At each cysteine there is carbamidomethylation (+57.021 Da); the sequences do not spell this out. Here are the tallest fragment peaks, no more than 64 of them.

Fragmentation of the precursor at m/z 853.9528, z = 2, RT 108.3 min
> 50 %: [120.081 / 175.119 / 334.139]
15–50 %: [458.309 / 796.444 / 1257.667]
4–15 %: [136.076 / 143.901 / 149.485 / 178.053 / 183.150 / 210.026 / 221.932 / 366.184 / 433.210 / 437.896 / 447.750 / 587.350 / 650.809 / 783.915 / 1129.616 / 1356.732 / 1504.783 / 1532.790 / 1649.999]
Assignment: DAFVQQQFREGLLR (probable)
Mods: none
Elemental formula: C76H119N23O22
Precursor error: +0.6 ppm
Share of listed intensity explained: 77%
Cleavages seen: 6 of 13
Protein match: DNA photolyase, putative (LtaPh_0903600, A0A640K9A1)
Neutral mass: 1705.891 Da
Stretches of unproven order: A2-F3, Q5-R9, G11-L13
Labelled peaks: immonium F 120.08 | y1 175.12 | b3 334.14 | b4 433.21 | y4 458.31 | y5 587.35 | y13^2+ 796.44 | y9-NH3 1129.62 | y10-NH3 1257.67 | y11-NH3 1356.73 | a13 1504.78 | b13 1532.79

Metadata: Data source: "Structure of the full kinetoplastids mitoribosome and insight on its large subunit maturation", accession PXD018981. Organisms in this study: Leishmania tarentolae and Trypanosoma cruzi cruzi. Digest: trypsin. Instrument = Q Exactive; fragmentation = HCD.